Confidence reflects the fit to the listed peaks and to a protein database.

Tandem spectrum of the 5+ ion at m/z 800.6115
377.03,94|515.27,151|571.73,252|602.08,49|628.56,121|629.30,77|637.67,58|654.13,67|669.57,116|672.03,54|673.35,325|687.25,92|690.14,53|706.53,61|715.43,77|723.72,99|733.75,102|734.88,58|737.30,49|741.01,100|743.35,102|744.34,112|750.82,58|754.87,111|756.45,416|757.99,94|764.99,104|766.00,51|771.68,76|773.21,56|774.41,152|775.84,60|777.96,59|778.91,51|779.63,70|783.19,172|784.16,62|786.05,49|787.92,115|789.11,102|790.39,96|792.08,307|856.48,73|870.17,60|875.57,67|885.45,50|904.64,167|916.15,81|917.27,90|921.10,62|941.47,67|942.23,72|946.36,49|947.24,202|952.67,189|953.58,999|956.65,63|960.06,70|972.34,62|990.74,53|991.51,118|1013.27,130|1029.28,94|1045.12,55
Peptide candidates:
  [+229.1629]-LSELEDLLPSRPEVPNVIGETEEVELQEFDSTR (90%)
Mods: a TMT 6/10/11-plex tag on the N-terminus
Calculated mass: 3998.0211 Da
Precursor error: +0.0 ppm
Share of listed intensity explained: 9%
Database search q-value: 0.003
Protein: DnaJ homolog subfamily A member 2 (Dnaja2, Q9QYJ0)
Neutral mass: 3998.021 Da
Order not shown by the fragments: L1-P12, E13-V14, P15-V17, I18-E20, T21-R33
Fragment annotation:
y13^2	792.08
b14^2	904.64
b12^2	790.39
y16^2	941.47
y6-NH3	737.30

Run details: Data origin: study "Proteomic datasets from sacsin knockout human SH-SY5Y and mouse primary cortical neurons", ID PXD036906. The sample under study is from Mus musculus. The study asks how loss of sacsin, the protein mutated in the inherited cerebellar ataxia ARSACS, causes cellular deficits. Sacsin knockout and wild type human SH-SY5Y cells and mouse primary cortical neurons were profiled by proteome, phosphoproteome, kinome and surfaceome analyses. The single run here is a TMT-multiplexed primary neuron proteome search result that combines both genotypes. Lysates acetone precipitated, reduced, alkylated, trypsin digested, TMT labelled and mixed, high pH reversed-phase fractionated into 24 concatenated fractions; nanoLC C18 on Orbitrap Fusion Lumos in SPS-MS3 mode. Protein cleavage by trypsin. Fragmented by CID. Expect fragment mass errors of up to 0.5 m/z.